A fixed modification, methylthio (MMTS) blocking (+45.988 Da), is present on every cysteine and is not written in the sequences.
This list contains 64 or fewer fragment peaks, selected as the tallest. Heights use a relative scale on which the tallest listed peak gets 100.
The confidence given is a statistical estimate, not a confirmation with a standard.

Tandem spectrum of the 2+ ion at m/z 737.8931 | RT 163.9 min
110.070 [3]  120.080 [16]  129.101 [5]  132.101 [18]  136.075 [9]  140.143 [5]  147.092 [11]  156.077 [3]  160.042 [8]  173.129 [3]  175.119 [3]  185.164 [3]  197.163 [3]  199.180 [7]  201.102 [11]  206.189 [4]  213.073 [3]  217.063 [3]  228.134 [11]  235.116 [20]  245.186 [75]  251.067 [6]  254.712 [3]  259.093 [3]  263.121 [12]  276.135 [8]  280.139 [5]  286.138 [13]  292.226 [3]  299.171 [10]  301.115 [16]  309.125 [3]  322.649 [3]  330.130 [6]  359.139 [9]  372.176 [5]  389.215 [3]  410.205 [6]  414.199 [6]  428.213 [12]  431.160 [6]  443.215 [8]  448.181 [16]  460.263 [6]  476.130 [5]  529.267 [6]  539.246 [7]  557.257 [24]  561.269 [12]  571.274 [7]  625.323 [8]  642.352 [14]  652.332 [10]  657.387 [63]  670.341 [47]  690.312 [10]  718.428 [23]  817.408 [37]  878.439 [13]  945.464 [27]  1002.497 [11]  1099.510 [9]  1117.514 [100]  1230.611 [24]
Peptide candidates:
  AGVAEELFQGDILL (confidence 99%)
Modified residues: none
Molecular formula: C67H107N15O22
Monoisotopic mass: 1473.7715 Da
Precursor error: +0.1 ppm
Share of listed intensity explained: 62%
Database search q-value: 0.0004
Protein: Zinc metalloproteinase (HPBE_LOCUS11375, A0A183FTH8)
Position in protein: 28-41
Organism: Heligmosomoides polygyrus
Peptide ends: one end was not made by the enzyme
Identified fragments: 120.08: F immonium, 132.10: y1, 228.13: b3, 245.19: y2, 259.09: internal EE, 276.14: internal FQ, 286.14: internal GDI, 299.17: b4, 301.12: internal QGD, 330.13: internal AEE, 372.18: internal EEL, 389.22: internal LFQ, 410.21: b5-18, 414.20: internal QGDI, 428.21: b5, 443.22: internal AEEL, 448.18: internal FQGD, 539.25: b6-18, 557.26: b6, 652.33: b7-18, 670.34: b7, 817.41: b8, 945.46: b9, 1002.50: b10, 1099.51: b11-18, 1117.51: b11, 1230.61: b12

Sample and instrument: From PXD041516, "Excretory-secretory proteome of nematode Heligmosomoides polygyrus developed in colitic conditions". Sample from Heligmosomoides polygyrus bakeri. Experimental condition: material: excretory-secretory products; time: L4 stage (6 days post infection). Proteolytic enzyme: trypsin. The measurements were made on LTQ Orbitrap Elite.